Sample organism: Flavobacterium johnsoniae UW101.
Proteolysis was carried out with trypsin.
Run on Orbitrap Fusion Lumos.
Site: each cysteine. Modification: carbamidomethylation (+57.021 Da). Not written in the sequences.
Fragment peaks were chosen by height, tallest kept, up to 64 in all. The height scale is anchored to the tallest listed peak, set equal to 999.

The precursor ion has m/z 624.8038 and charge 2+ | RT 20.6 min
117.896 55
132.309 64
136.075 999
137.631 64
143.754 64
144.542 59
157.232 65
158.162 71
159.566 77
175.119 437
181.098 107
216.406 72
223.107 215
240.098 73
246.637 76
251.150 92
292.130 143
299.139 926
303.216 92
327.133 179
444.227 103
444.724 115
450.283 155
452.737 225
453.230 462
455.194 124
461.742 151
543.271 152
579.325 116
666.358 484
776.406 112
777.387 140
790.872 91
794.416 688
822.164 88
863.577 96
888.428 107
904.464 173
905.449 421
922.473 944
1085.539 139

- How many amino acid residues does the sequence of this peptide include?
  9 residues long.

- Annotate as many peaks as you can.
  175.119 y1+, 303.216 y2+, 450.283 y3+, 579.325 y4+, 666.358 y5+, 794.416 y6+, 922.473 y7+, 461.742 y7++, 1085.539 y8+, 543.271 y8++, 327.133 b2+, 455.194 b3+, 776.406 y6-H2O+, 777.387 y6-NH3+, 904.464 y7-H2O+, 905.449 y7-NH3+, 452.737 y7-H2O++, 453.230 y7-NH3++, 299.139 a2+, 292.130 internal-YQ, 136.075 Imm-Y

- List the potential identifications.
  YYQQSEFKR (99%)

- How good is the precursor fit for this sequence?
  Expected m/z 624.8040; deviation -0.4 ppm.